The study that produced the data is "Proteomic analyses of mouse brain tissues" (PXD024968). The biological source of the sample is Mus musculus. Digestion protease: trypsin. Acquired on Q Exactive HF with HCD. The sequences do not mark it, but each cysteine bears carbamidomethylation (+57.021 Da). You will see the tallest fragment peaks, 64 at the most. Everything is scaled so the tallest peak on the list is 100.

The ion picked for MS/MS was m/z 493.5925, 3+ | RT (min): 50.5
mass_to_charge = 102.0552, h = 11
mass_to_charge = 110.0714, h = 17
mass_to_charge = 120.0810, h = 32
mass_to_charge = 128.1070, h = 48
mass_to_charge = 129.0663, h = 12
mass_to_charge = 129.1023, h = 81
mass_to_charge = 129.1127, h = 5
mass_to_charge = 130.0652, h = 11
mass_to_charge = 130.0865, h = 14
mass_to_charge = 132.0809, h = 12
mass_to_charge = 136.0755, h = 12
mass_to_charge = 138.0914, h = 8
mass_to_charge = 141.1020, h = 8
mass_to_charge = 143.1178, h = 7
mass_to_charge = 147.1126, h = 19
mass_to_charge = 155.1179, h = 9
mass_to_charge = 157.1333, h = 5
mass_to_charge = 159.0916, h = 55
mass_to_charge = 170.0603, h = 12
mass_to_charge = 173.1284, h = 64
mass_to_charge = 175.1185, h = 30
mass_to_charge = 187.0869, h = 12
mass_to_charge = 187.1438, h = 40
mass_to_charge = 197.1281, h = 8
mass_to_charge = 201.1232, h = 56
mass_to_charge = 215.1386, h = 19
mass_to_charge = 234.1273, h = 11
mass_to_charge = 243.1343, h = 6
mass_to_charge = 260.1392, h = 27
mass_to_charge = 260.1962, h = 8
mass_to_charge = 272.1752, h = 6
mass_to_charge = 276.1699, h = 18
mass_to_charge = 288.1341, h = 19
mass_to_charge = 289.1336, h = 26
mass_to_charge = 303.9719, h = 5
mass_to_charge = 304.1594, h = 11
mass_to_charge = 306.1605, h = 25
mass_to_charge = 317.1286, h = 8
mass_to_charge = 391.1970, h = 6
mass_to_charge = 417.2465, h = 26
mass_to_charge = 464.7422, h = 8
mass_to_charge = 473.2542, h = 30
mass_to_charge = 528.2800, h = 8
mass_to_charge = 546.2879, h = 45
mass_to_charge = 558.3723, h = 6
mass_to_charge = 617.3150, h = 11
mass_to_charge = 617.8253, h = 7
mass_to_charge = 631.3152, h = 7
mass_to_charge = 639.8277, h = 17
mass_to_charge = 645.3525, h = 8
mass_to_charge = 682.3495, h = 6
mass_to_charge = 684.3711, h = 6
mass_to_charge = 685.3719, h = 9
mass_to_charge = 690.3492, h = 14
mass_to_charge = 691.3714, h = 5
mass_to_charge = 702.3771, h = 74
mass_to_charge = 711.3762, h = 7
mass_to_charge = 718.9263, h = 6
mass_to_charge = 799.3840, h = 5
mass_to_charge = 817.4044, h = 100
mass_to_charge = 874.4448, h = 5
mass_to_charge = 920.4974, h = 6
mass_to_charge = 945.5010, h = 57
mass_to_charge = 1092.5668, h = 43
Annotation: 175.1185 = y_1 | 304.1594 = y_2 | 417.2465 = y_3 | 546.2879 = y_4 | 645.3525 = y_5 | 702.3771 = y_6 | 817.4044 = y_7 | 945.5010 = y_8 | 473.2542 = y_8++ | 1092.5668 = y_9 | 639.8277 = y_10++ | 690.3492 = y_11++ | 201.1232 = b_2 | 528.2800 = y_4-H2O | 684.3711 = y_6-H2O | 464.7422 = y_8-NH3++ | 631.3152 = y_10-NH3++ | 173.1284 = a_2 | 215.1386 = EI-CO internal | 243.1343 = EI internal | 260.1392 = TW-CO internal | 276.1699 = FK internal | 288.1341 = TW internal | 391.1970 = FKD internal | 102.0552 = immonium E | 120.0810 = immonium F | 129.1127 = immonium R | 159.0916 = immonium W
Best candidate: VTWFKDGVEIER
How sure: high
Modified residues: none | Calculated monoisotopic mass: 1477.7565 Da | Precursor error: -0.6 ppm | Matched intensity: 62% | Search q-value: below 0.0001